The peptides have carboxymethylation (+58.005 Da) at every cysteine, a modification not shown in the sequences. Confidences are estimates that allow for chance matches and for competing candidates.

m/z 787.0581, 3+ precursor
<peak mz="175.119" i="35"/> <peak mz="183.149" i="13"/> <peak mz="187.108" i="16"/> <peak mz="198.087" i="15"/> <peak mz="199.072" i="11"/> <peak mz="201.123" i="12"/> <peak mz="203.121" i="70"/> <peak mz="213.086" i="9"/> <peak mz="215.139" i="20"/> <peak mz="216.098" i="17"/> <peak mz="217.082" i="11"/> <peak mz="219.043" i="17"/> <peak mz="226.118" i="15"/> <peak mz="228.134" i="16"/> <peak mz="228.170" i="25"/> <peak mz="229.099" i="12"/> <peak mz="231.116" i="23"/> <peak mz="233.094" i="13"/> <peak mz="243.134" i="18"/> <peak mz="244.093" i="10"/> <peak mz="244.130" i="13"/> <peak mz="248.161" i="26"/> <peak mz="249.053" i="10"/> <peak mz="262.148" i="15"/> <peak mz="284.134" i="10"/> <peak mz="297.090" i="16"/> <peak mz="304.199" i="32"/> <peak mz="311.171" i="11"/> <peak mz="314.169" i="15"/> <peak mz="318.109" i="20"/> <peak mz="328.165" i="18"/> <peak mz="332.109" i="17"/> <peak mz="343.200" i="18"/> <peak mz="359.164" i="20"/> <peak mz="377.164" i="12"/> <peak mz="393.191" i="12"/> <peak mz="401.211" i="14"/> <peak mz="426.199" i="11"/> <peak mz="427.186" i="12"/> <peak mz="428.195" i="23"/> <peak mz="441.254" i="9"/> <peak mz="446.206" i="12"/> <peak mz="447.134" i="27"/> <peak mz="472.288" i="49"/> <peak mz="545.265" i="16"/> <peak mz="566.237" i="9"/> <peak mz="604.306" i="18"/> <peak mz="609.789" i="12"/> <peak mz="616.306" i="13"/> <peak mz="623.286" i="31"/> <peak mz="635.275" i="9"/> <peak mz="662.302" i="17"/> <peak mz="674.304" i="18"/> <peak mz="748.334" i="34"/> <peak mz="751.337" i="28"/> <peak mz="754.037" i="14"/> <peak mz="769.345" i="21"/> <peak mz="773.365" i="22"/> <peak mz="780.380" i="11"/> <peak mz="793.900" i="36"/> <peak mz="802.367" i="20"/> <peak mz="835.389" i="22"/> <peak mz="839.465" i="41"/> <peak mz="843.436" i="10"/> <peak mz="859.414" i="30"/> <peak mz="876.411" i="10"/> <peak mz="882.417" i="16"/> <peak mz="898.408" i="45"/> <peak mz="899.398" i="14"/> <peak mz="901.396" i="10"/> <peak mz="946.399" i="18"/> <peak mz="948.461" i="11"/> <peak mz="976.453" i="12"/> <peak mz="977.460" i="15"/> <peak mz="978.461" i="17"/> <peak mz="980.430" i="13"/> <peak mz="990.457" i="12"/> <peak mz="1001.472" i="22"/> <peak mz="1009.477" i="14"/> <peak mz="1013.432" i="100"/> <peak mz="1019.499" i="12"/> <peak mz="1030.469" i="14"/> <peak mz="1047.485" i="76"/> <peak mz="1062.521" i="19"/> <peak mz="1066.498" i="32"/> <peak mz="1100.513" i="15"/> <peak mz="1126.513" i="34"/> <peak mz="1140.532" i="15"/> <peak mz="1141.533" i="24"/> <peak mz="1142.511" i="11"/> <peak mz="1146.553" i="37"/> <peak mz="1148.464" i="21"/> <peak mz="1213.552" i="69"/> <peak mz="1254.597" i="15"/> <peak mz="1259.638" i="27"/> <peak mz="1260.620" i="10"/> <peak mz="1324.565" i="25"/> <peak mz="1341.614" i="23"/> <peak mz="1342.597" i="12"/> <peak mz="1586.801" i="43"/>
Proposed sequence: VKDSEDVPMVLVGNKCDLPSR - 99%
Chemical formula: C99H167N27O35S2
Intensity explained: 30%
Bond coverage: 15 of 20
Peak assignments: y1 at 175.119; y4-NH3++ at 228.134; b2 at 228.170; y2 at 262.148; DSE internal at 332.109; b3 at 343.200; PMVL internal at 441.254; DSED internal at 447.134; y4 at 472.288; b6 at 674.304; y6 at 748.334; y20+++ at 754.037; b7 at 773.365; y14++ at 793.900; y15++ at 843.436; y7 at 876.411; y8 at 990.457; b9 at 1001.472; y9-NH3 at 1030.469; y9 at 1047.485; y19++ at 1066.498; b10 at 1100.513; y10 at 1146.553; y11 at 1259.638; y14 at 1586.801

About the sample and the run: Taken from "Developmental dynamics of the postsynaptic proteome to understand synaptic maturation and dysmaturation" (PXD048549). Species in the dataset: Callithrix jacchus and Mus musculus. Recorded for this sample: health: normal; time: adult; extract: postsynaptic density fraction. Digested with trypsin. Mass spectrometer: Q Exactive HF-X. Fragmentation method: HCD.